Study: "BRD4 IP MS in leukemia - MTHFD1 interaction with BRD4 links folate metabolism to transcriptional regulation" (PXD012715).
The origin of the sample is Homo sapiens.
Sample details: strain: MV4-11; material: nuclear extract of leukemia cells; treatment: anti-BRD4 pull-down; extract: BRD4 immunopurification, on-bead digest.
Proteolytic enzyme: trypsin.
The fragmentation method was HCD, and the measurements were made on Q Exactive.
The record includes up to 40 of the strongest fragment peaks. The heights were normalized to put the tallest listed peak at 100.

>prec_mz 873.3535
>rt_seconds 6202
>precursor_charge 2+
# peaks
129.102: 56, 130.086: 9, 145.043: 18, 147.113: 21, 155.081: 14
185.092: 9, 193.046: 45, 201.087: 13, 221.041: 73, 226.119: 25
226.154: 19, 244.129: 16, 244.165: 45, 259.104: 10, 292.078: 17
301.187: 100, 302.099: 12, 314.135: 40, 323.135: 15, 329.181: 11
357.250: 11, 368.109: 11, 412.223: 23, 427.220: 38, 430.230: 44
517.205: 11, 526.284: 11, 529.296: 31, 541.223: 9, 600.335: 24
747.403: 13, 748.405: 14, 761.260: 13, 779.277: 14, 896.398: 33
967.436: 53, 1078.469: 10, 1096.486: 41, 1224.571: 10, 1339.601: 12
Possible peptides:
1. C(+45.99)AADDKEAC(+45.99)FAVEGPK, probability 0.99
PTMs: methylthio (MMTS) blocking on C1 and methylthio (MMTS) blocking on C9; Precursor mass error: -0.3 ppm; Cleavages seen: 14 of 15; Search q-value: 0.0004; From protein: Albumin (ALB, P02769)
Assignments: {"y_1-H2O": 129.102, "y_1-NH3": 130.086, "y_1": 147.113, "int GP": 155.081, "a_2": 193.046, "int EA": 201.087, "b_2": 221.041, "y_2-H2O": 226.154, "int DK": 244.129, "y_2": 244.165, "b_3": 292.078, "y_3": 301.187, "int ADD": 302.099, "int KEA": 329.181, "int AC(+45.99)F": 368.109, "y_4-H2O": 412.223, "y_4": 430.230, "y_5": 529.296, "y_6": 600.335, "y_7": 747.403, "b_7-H2O": 761.260, "b_7": 779.277, "y_8": 896.398, "y_9": 967.436, "y_10-H2O": 1078.469, "y_10": 1096.486, "y_11": 1224.571, "y_12": 1339.601}